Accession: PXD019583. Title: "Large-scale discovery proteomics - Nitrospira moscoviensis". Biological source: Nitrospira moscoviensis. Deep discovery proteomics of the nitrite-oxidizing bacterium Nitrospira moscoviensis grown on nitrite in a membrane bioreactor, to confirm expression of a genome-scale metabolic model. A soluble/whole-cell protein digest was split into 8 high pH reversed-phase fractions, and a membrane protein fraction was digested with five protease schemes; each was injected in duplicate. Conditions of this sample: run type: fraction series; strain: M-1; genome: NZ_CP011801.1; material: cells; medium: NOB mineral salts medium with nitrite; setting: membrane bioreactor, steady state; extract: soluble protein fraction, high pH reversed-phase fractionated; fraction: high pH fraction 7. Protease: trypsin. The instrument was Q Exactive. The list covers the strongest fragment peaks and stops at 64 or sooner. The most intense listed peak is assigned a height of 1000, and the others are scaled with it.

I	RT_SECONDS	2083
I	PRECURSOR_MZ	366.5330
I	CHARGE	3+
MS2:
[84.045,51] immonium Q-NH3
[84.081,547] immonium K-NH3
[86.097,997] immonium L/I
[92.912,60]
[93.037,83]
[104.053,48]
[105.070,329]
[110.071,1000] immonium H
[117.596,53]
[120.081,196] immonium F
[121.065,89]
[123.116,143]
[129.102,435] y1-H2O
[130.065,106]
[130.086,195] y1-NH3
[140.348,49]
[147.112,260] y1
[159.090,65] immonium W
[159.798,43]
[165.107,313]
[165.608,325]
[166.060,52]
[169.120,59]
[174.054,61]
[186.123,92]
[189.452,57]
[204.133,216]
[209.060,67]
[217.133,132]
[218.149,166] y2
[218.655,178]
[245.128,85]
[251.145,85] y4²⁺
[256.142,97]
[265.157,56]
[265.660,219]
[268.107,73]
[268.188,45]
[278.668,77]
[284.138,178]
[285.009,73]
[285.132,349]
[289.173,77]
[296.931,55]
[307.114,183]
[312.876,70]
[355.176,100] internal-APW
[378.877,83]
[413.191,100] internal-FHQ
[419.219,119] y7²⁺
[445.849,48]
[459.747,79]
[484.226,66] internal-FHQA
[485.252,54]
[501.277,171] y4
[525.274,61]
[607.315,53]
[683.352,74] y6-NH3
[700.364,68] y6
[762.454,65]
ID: LFHQAPWAK
Assignment confidence: confident
Other contenders: none
Mods: none; Monoisotopic mass: 1096.5818 Da; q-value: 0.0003; Protein match: N-acetyltransferase, GCN5-related (NITMOv2_0305, A0A0K2G712); Location: 25-33; Organism: Nitrospira moscoviensis; Stretches of unproven order: L1-F2, Q4-A5, P6-W7